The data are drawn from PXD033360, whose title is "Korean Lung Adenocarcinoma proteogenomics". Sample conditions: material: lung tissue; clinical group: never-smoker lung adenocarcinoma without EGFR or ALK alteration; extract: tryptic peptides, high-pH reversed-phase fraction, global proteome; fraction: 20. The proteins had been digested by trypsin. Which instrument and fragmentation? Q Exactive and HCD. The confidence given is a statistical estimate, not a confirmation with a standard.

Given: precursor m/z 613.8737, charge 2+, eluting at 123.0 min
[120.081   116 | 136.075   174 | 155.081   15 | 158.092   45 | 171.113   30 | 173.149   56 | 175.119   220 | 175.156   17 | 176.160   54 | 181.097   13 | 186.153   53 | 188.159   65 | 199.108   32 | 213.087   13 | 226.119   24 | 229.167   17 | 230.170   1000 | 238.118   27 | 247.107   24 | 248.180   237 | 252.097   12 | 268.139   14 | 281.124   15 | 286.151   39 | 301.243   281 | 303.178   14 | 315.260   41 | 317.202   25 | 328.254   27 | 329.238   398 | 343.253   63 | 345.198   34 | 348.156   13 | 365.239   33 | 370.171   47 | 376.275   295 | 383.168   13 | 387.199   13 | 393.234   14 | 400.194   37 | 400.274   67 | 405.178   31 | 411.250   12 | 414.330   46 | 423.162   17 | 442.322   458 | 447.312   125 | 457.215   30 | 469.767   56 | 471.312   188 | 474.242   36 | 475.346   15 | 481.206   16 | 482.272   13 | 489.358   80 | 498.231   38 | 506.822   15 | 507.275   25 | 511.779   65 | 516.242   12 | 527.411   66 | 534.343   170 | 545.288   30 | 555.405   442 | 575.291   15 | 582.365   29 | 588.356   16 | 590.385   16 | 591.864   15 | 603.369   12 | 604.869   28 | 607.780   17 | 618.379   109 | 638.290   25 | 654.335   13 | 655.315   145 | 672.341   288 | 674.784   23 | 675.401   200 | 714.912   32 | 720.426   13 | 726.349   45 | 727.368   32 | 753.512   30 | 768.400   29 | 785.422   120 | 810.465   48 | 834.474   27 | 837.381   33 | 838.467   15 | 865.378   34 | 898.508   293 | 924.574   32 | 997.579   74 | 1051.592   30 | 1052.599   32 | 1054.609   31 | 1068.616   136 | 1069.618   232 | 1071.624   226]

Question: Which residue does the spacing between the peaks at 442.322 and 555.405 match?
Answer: The spacing of 113.083 matches leucine or isoleucine (L/I), whose residue mass is 113.084.

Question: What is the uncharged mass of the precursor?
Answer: 1225.733 Da; that is (m/z − 1.00728) times 2.

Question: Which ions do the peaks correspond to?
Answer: 158.092: y1-NH3+, 175.119: y1+, 230.170: intact tag, 286.151: y2-NH3+, 301.243: a1+, 303.178: y2+, 329.238: b1+, 370.171: int PTGN, 400.194: y3-NH3+, 414.330: a2+, 442.322: b2+, 457.215: y4-NH3+, 474.242: y4+, 498.231: int PTGNQ, 527.411: a3+, 555.405: b3+, 575.291: y5+, 604.869: prec-H2O++, 654.335: y6-H2O+, 655.315: y6-NH3+, 672.341: y6+, 753.512: b5+, 768.400: y7-NH3+, 785.422: y7+, 898.508: y8+, 924.574: b7+

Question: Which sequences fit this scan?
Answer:
- [+229.1629]-VLLPTGNQR, 0.99

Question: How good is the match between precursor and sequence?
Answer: The theoretical m/z is 613.8746, which gives an error of -1.4 ppm.

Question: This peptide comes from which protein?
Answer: Smoothelin (SMTN, P53814), residues 477 to 485.